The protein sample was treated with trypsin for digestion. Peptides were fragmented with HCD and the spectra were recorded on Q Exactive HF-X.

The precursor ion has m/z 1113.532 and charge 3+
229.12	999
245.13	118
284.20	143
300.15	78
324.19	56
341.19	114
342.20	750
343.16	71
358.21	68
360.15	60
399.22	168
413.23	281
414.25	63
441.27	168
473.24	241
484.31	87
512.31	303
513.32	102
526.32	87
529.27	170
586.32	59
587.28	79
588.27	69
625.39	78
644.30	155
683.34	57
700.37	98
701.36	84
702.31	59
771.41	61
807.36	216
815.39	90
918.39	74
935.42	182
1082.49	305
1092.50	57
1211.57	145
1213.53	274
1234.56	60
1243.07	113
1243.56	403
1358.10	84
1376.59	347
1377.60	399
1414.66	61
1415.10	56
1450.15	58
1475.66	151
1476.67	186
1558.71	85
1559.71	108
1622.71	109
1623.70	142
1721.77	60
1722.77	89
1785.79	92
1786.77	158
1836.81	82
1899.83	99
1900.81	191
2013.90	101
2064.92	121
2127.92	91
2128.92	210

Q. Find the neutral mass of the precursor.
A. M = (m/z − 1.00728) × 3 = 3337.574 Da.

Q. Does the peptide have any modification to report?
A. Yes, namely oxidation on M16.

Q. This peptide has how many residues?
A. It has 28 residues.

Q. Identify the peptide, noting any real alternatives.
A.
1. VEIVAINDPFIDLNYM[Oxidation]VYMFQYDSTHGK	99%

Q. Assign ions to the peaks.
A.
b2	229.12
b3	342.20
y11 iso1	1377.60
y11	1376.59
y9	1082.49
b5	512.31
y10	1213.53
int DPFI	473.24
y7	807.36
y17 iso1	2128.92
y12 iso1	1476.67
y8	935.42
y5	529.27
b4	441.27
y6	644.30
y12	1475.66
int IVA	284.20
y13 iso1	1623.70
int PF	245.13
y3	341.19
y20(2+)	1243.07
y13	1622.71
b26-NH3(2+)	1559.71
int PFIDLN	700.37
y17	2127.92
y14-CH4SO iso1	1722.77
a5	484.31
y13-CH4SO	1558.71
b6	625.39
y8-NH3	918.39
int IND	343.16
int PFI	358.21
y20-NH3(2+)	1234.56
int DPF	360.15
y14-CH4SO	1721.77
int PFIDL	586.32
b3-H2O	324.19

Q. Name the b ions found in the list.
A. b2, b3, b4, b5 and b6.

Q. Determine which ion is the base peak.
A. You are looking at b2 at m/z 229.12, which corresponds to the first 2 residues (VE), charge 1+.

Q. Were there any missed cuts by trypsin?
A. None were missed.